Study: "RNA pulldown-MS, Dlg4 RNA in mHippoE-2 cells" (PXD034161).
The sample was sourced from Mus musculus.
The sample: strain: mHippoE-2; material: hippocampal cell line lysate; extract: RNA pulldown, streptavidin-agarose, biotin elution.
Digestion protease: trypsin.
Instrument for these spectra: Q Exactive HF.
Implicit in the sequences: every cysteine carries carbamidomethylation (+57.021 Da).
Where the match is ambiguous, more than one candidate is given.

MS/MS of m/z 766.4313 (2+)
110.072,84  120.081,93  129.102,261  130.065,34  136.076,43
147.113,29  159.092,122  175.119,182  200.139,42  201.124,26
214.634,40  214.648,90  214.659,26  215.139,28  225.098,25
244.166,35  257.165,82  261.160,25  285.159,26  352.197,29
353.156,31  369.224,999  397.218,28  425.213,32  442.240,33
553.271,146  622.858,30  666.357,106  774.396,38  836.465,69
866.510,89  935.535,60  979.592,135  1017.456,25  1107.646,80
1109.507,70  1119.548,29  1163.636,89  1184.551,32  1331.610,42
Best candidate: LSSHQLVAVLDPPR - secure, 99%
Mods: none
Formula: C68H114N20O20
Calculated monoisotopic mass: 1530.8518 Da
Explained intensity: 64%
Bond coverage: 9 of 13
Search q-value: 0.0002
Protein match: tRNA (uracil-5-)-methyltransferase homolog A (Trmt2a, Q8BNV1)
Protein positions: 490-503
Order taken from the database: L1-S2, V7-A8, L10-D11
Fragment ions: 369.224: y(3)+ | 175.119: y(1)+ | 553.271: b(5)+ | 979.592: y(9)+ | 666.357: b(6)+ | 1163.636: b(11)+ | 866.510: y(8)+ | 110.072: imm(H) | 1107.646: y(10)+ | 836.465: b(8)+ | 935.535: b(9)+ | 425.213: b(4)+ | 353.156: int(SHQ) | 622.858: y(11)++ | 352.197: y(3)-NH3+ | 397.218: a(4)+ | 201.124: b(2)+ | 225.098: int(SH)